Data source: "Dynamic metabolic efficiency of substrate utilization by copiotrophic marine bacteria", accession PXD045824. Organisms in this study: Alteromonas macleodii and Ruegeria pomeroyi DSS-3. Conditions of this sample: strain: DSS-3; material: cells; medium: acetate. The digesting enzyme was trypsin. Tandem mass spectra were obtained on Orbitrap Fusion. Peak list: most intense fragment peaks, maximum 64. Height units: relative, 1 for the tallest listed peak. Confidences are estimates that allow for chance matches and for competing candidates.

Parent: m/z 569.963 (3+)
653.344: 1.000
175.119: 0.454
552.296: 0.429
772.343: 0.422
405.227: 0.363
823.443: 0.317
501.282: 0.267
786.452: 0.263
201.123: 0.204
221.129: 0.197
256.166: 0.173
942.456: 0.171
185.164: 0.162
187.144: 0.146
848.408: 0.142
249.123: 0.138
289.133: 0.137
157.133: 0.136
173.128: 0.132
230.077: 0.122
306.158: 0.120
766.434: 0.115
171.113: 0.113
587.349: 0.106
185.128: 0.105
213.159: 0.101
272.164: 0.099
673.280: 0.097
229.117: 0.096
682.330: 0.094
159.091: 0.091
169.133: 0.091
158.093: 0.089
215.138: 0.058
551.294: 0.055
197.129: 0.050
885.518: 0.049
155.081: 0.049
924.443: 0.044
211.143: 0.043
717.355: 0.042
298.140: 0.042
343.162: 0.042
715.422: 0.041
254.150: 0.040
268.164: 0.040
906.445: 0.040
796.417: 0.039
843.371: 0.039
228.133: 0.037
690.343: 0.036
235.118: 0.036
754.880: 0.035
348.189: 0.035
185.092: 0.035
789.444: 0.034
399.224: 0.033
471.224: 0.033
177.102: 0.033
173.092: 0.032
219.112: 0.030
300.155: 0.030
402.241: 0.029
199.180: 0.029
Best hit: VPTTGNSDLGITFVMR (confidence 99%)
Modifications: none
Calculated monoisotopic mass: 1706.8662 Da
Backbone bonds with an ion: 10 of 15
Organism: Ruegeria pomeroyi
Neutral mass: 1706.867 Da
Explained peaks:
- y1-NH3, 158.093
- a2, 169.133
- int(LG), 171.113
- y1, 175.119
- int(IT-CO), 187.144
- b2, 197.129
- int(DL-CO), 201.123
- int(IT), 215.138
- int(TF-CO), 221.129
- int(DL), 229.117
- int(TF), 249.123
- y2-NH3, 289.133
- int(PTT), 300.155
- y2, 306.158
- int(TFV), 348.189
- b4, 399.224
- y3, 405.227
- y4, 552.296
- y5, 653.344
- y6, 766.434
- b8, 772.343
- y7, 823.443
- b10-H2O, 924.443
- b10, 942.456
Looks chimeric with: AALVATLPWAK, charge 2, m/z 570.84; its peaks: b3 256.166, y4 501.282, y7 786.452, y8 885.518